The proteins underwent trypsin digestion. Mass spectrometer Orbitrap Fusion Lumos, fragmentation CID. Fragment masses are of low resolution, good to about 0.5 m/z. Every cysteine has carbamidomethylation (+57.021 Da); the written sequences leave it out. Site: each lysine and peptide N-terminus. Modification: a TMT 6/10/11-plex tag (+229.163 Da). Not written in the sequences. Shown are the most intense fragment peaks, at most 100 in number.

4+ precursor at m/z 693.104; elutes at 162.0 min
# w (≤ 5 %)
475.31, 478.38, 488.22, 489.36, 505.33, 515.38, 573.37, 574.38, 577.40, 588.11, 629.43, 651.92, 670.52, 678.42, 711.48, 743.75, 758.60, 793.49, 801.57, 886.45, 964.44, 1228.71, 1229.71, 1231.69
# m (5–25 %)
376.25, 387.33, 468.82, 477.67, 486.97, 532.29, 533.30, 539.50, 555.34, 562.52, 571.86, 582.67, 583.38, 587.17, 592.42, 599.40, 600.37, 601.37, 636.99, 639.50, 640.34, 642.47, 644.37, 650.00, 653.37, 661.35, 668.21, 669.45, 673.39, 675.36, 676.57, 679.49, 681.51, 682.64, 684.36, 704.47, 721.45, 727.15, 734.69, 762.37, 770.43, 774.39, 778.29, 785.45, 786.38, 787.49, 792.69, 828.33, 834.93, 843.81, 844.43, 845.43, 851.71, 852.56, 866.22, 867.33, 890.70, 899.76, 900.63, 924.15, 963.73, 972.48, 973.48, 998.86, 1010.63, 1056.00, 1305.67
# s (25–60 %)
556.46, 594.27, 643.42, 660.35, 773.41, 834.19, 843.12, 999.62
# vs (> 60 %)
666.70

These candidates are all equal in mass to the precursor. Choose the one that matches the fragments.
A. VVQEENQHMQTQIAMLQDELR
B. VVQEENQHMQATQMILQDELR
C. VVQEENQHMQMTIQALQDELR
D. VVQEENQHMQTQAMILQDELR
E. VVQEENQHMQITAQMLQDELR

C: VVQEENQHMQMTIQALQDELR. Matched b and y ions: 10 for A, 12 for B, 17 for C, 10 for D and 10 for E.

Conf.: 0.99
Peak labels: 387.33 y6^2 | 486.97 y8^2 | 532.29 y4 | 533.30 y4+i | 556.46 b3 | 594.27 y10^2 | 660.35 y5 | 661.35 y5+i | 727.15 b10^2 | 773.41 y6 | 774.39 y6+i | 792.69 b11^2 | 834.19 b12-H2O^2 | 843.12 b12^2 | 844.43 y7 | 845.43 y7+i | 899.76 b13^2 | 963.73 b14^2 | 972.48 y8 | 973.48 y8+i | 998.86 b15^2 | 1056.00 b16^2